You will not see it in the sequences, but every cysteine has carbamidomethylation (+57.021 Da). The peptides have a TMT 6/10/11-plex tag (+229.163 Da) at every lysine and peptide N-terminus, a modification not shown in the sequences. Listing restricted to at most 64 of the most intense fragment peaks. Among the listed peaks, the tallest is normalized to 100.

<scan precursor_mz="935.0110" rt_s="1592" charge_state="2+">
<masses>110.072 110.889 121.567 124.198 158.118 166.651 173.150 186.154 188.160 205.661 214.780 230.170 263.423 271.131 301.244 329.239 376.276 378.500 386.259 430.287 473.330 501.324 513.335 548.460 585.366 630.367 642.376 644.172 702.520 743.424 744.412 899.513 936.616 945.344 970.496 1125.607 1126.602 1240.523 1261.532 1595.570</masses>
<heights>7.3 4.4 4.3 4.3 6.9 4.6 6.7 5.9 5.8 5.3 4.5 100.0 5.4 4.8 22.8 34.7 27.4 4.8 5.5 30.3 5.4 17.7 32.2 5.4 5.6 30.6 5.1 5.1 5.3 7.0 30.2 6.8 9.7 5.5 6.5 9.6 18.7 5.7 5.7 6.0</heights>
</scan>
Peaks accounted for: 110.072: H immonium, 230.170: whole tag, 301.244: a(1), 329.239: b(1), 376.276: y(1), 430.287: b(2), 473.330: a(3), 501.324: b(3), 513.335: y(2), 630.367: b(4), 642.376: y(3), 743.424: y(4), 744.412: b(5), 899.513: y(6), 970.496: b(7), 1125.607: y(8), 1126.602: b(9)
Candidate: VTAENPEGVTEHK, probability 0.99
Chemical formula: C75[13C]8H135N19[15N]2O27
Calculated monoisotopic mass: 1868.0045 Da
Cleavages seen: 10 of 12
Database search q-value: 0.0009
Neutral mass: 1868.007 Da

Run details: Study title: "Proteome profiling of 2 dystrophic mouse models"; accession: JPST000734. Taxon: Mus musculus. Experimental condition: strain: C57BL/6 background; material: tibialis anterior muscle; health: mixed: healthy and Duchenne muscular dystrophy models; multiplexed genotypes: wild type, mdx, mdx52 (3 mice each); fraction: IEF fraction 66. Proteins were subjected to digestion with trypsin. Recorded with HCD fragmentation (instrument: Q Exactive).